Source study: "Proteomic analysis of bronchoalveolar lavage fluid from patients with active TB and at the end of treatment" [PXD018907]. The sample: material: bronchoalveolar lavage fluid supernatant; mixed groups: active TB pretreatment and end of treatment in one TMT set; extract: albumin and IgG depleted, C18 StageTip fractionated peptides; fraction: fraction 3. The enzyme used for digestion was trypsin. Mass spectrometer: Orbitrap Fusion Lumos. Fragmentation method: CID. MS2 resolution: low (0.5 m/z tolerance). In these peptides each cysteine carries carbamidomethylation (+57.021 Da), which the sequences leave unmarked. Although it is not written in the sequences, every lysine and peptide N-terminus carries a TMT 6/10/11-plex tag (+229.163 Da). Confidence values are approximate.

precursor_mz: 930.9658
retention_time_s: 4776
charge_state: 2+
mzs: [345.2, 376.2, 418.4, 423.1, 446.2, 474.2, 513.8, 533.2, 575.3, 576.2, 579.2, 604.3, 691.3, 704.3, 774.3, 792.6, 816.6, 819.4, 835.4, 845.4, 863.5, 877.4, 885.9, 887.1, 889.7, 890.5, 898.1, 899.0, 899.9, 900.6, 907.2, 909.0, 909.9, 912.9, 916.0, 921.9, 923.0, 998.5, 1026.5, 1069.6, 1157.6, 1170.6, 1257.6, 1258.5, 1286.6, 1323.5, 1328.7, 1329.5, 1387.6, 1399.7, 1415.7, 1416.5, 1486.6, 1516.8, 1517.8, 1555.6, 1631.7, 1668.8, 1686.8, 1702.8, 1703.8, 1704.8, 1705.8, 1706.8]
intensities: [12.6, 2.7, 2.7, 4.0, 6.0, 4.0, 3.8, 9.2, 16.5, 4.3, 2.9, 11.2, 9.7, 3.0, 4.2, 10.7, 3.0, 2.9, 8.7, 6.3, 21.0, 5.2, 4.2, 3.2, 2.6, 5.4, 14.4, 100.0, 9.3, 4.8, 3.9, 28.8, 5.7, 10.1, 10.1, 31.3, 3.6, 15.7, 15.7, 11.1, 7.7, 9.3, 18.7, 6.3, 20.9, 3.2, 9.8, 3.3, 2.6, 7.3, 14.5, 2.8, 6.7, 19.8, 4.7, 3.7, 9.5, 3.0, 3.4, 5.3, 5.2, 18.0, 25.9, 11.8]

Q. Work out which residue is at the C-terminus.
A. Arginine (R)

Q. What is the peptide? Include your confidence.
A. DTSASTAYMELSSLR - 0.99

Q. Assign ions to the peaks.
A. 575.3 y5, 704.3 y6, 835.4 y7, 998.5 y8, 1069.6 y9, 1170.6 y10, 1257.6 y11, 1328.7 y12, 1415.7 y13, 1516.8 y14, 345.2 b1, 446.2 b2, 533.2 b3, 604.3 b4, 691.3 b5, 792.6 b6, 863.5 b7, 1026.5 b8, 1157.6 b9, 1286.6 b10, 1399.7 b11, 1486.6 b12, 1686.8 b14, 774.3 b6-18, 845.4 b7-18, 1555.6 b13-18, 1668.8 b14-18, 921.9 prec-18^2, 1258.5 y11 isotope, 1329.5 y12 isotope, 1517.8 y14 isotope